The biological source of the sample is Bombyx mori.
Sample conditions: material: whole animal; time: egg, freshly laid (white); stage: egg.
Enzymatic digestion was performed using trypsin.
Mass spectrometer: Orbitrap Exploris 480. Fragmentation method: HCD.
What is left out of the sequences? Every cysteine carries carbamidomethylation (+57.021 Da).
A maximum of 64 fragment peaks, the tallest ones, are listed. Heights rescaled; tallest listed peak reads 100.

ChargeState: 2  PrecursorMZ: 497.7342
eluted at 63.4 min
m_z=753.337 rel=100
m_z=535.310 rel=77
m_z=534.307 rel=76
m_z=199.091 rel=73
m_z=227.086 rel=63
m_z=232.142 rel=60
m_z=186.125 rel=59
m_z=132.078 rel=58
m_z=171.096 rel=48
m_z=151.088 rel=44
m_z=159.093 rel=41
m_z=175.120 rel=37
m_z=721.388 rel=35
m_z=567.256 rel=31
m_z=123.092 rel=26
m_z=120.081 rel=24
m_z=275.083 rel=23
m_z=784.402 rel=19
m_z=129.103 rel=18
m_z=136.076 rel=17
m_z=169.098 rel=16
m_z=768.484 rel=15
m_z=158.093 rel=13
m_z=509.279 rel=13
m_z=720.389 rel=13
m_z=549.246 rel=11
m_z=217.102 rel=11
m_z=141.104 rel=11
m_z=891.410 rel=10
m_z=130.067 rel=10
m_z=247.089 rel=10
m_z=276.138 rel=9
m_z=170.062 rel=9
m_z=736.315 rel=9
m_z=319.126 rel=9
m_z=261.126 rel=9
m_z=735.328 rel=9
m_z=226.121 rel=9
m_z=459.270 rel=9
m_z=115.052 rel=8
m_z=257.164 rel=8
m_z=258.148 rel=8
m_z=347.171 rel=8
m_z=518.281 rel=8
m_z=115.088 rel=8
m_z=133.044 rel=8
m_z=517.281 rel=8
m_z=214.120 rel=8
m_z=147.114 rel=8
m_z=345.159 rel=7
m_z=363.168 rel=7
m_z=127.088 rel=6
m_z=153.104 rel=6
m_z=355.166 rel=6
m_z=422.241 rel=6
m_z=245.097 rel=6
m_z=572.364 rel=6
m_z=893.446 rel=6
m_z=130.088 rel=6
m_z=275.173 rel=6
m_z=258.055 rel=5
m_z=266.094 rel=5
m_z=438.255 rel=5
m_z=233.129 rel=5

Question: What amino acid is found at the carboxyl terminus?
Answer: It is arginine (R).

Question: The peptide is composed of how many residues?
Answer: A total of 7 residues.

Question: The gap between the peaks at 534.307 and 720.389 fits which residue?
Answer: The residue matching the gap of 186.082 is tryptophan (W), residue mass 186.079.

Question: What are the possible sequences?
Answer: NCWPYVR
Confidence: 90%

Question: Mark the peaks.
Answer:
ion	m/z
imm. C(cam)	133.044
imm. Y	136.076
y1-NH3	158.093
imm. W	159.093
y1	175.120
a2	247.089
y2-NH3	257.164
b2-NH3	258.055
b2	275.083
y4-NH3	517.281
y4	534.307
y5	720.389

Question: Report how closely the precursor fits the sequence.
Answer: The mass error is +4.8 ppm, as the calculated m/z is 497.7318.

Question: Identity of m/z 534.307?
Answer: You are looking at y4 at m/z 534.307, which corresponds to the last 4 residues (PYVR), charge 1+.